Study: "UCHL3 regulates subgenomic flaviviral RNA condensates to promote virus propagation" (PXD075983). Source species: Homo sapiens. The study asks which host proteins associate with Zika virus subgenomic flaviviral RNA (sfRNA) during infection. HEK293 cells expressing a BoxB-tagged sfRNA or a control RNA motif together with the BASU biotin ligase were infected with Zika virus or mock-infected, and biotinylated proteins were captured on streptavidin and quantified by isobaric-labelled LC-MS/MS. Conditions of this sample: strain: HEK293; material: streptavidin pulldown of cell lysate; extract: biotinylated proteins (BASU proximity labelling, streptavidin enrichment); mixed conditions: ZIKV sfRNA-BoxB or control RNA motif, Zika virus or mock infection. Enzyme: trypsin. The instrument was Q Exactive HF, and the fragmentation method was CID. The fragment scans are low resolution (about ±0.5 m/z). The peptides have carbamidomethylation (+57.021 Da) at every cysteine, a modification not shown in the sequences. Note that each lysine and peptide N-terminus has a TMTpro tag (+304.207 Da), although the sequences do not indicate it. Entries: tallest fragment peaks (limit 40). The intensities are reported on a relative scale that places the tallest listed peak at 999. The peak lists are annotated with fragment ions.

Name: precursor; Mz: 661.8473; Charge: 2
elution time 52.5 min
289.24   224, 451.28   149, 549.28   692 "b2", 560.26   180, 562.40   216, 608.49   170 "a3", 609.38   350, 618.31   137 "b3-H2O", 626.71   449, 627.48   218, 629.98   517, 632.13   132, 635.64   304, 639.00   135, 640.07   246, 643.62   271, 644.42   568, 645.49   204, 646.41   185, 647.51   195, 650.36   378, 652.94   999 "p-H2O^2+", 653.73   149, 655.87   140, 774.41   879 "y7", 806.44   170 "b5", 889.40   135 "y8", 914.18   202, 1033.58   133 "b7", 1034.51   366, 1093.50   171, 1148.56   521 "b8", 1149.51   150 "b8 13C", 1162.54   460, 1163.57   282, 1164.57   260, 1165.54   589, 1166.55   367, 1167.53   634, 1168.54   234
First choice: EDSGIQVDR, 98%
Chemical formula: C48[13C]7H92N14[15N]2O21; Error: +0.2 ppm; Explained intensity: 31%; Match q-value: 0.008; Source protein: Gamma-tubulin complex component 5 (TUBGCP5, Q96RT8); Residues: 180-188; Neutral mass: 1321.680 Da